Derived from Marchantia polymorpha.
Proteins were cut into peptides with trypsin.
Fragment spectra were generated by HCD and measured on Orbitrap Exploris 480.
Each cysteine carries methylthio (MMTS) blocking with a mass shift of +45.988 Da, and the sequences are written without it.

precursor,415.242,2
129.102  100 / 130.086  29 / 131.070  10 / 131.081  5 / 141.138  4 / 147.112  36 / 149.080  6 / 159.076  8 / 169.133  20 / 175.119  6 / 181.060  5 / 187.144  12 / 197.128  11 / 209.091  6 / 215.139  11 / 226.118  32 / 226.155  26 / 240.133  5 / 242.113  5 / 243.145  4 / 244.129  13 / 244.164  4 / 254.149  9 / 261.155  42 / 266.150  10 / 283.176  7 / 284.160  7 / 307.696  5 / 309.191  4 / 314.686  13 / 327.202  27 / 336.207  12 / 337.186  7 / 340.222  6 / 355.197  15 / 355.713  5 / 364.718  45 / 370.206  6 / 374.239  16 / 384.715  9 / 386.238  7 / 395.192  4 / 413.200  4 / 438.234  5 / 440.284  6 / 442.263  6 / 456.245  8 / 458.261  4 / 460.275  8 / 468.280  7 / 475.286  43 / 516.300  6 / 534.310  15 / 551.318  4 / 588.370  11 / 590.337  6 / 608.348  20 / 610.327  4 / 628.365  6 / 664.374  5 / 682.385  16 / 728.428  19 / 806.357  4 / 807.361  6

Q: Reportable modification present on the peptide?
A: Yes, the following: dehydration on T3.

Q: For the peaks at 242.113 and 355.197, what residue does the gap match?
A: The distance between the peaks is 113.084, which fits the residue mass of leucine or isoleucine (L/I), 113.084.

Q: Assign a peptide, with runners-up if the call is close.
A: TGT[Dehydrated]LTLNK (highly likely)

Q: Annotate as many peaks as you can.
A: 129.10 [y1-18], 130.09 [y1-17], 131.08 [a2], 147.11 [y1], 159.08 [b2], 169.13 [int. T[Dehydrated]L-28], 187.14 [int. LT-28], 197.13 [int. T[Dehydrated]L], 215.14 [int. LT], 242.11 [b3], 243.15 [y2-18], 244.13 [y2-17], 254.15 [int. GT[Dehydrated]L], 261.16 [y2], 327.20 [y6-18^2+], 336.21 [y6^2+], 337.19 [b4-18], 355.20 [b4], 355.71 [y7-18^2+], 364.72 [y7^2+], 374.24 [y3], 438.23 [b5-18], 442.26 [int. LTLN], 456.25 [b5], 458.26 [y4-17], 475.29 [y4], 551.32 [b6-18], 588.37 [y5], 728.43 [y7]

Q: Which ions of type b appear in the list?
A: b2, b3, b4 and b5.

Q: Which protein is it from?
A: Calcium-transporting ATPase (AXG93_4492s1310, A0A176W5D5), residues 478 to 485; number of other genes with the same peptide: 24.

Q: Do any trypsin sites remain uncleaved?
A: No, none.